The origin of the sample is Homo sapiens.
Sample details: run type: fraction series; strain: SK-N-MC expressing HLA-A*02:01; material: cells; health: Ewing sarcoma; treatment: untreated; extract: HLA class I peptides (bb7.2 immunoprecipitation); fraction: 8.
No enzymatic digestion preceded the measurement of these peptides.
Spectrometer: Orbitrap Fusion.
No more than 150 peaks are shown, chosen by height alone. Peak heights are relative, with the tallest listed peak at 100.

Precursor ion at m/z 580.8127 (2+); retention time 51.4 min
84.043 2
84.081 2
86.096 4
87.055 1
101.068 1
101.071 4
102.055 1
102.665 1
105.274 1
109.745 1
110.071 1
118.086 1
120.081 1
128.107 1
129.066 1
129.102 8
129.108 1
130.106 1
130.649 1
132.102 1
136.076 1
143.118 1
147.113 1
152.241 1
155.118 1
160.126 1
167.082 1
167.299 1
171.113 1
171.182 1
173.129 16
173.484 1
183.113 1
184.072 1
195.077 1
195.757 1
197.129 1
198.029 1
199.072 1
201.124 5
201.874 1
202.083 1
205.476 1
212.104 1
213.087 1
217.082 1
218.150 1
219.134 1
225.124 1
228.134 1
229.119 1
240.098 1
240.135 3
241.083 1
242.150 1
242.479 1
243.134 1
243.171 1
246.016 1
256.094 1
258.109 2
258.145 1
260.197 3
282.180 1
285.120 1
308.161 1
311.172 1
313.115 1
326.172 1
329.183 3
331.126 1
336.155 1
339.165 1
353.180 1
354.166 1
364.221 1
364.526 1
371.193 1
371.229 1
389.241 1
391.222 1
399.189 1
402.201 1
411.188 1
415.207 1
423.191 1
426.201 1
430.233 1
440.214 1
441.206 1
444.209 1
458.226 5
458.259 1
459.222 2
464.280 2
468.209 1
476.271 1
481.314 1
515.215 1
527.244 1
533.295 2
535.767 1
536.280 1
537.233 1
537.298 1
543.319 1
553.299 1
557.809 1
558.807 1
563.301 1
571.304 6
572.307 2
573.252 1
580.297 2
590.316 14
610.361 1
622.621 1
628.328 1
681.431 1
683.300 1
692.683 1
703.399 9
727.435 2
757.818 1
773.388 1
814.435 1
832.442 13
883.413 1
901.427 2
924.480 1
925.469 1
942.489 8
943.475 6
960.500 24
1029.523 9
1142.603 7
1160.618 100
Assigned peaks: y_1 +L at 132.102 | y_2 +K at 260.197 | y_3 +E at 389.241 | y_4 +S at 476.271 | y_5 +G at 533.295 | y_6 +G at 590.316 | y_7 +L at 703.399 | y_8 +E at 832.442 | y_9 +Q at 960.500 | y_10²⁺ +L at 537.298 | b_2 +SL at 201.124 | b_3 +Q at 329.183 | b_4 +E at 458.226 | b_5 +L at 571.304 | b_6 +G at 628.328 | b_9 +GSE at 901.427 | b_10 +K at 1029.523 | y_2-NH3 at 243.171 | y_3-H2O at 371.229 | y_4-H2O at 458.259 | y_5-H2O²⁺ at 258.145 | y_8-H2O at 814.435 | y_9-H2O at 942.489 | y_9-NH3 at 943.475 | b_2-H2O at 183.113 | b_3-H2O at 311.172 | b_4-H2O at 440.214 | b_5-H2O at 553.299 | b_9-H2O at 883.413 | a_2 at 173.129 | a_4 at 430.233 | precursor at 1160.618 | int(LG-CO) at 143.118 | int(LG) at 171.113 | int(GGS-H2O) at 184.072 | int(SE-H2O) at 199.072 | int(GGS) at 202.083 | int(SE) at 217.082 | int(EL-H2O) at 225.124 | int(LGG) at 228.134 | int(QE-H2O) at 240.098 | int(LQ) at 242.150 | int(EL) at 243.134 | int(QE) at 258.109 | int(GGSE) at 331.126 | int(LQE-H2O) at 353.180 | int(LQE) at 371.193 | int(GSEK) at 402.201 | E-H2O immonium at 84.043 | K-NH3 immonium at 84.081 | L/I immonium at 86.096 | Q immonium at 101.071 | E immonium at 102.055 | b_5 isotope at 572.307
First choice: SLQELGGSEKL
Certainty: confident
Molecular formula: C49H85N13O19
Backbone bonds with an ion: 10 of 10
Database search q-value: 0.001
Protein match: E3 ubiquitin-protein ligase UBR4 (UBR4, Q5T4S7)
Protein positions: 246-256
Species: Homo sapiens
Order taken from the database: none